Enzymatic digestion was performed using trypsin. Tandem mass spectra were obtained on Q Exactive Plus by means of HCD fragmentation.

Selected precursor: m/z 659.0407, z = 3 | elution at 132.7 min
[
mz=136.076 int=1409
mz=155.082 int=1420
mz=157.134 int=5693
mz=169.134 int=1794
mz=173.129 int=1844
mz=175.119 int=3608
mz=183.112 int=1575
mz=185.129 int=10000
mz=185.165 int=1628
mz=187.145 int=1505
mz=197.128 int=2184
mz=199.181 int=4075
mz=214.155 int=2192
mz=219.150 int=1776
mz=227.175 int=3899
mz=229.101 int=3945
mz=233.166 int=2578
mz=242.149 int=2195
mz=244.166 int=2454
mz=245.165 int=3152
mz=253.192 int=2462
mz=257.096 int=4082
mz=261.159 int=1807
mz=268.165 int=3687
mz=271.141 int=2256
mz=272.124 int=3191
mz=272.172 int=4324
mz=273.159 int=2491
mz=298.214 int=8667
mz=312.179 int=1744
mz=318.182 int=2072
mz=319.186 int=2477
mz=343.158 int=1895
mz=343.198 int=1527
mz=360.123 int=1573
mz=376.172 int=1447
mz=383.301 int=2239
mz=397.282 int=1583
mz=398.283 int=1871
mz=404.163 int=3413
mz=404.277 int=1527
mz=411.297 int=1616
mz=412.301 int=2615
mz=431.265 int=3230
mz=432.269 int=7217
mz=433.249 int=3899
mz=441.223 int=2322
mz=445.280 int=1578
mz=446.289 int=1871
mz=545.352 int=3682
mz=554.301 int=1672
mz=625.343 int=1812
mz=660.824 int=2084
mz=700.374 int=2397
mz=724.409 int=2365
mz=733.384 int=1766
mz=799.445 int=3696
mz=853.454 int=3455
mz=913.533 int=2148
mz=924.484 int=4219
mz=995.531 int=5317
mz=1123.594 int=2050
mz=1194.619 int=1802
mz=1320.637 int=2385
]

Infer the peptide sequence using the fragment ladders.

Converting the precursor at m/z 659.0407 (3+) to neutral mass gives 1974.100 Da.

The y-ion series, read from the C-terminus, with a start of 19.018 (water plus a proton):
y1 175.119: +156.101 = R
y2 312.179: +137.060 = H
y3 441.223: +129.044 = E
y4 554.301: +113.078 = L/I
y5 625.343: +71.042 = A
y6 724.409: +99.066 = V
y7 853.454: +129.045 = E
y8 924.484: +71.030 = A
y9 995.531: +71.047 = A
y10 1123.594: +128.063 = Q
y11 1194.619: +71.025 = A
Step from the final y ion to the whole peptide (MH+): 780.49 = an open gap

Reading from the N-terminal end, the b series starts at a proton (1.007):
b2 185.129: +184.122 = maybe A + L/I; order not shown
b3 298.214: +113.085 = L/I
b4 411.297: +113.083 = L/I

b 411.297 plus y 1194.619 differs from the neutral mass plus two protons by 370.20 = an open gap

Combined: [gap 184.122]LL[gap 370.20]AQAAEVALEHR. These steps give only the mass of each gap. I and L are not distinguished.

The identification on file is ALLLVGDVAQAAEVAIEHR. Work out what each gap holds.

- AL: calculated 184.121, observed 184.122
- VGDV: calculated 370.185, observed 370.20
The peptide's calculated mass is 1974.090 Da.

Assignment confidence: confident, 99%
Fragment assignments: b_2 at 185.129; b_3 at 298.214; a_2 at 157.134; y_9 at 995.531; y_8 at 924.484; y_1 at 175.119; y_7 at 853.454; internal-VGD at 272.124; y_6 at 724.409; y_3 at 441.223; internal-AQA at 271.141; a_4 at 383.301; y_10 at 1123.594; y_5 at 625.343; y_11 at 1194.619; y_14^2+ at 733.384; y_2 at 312.179; y_4 at 554.301; b_4 at 411.297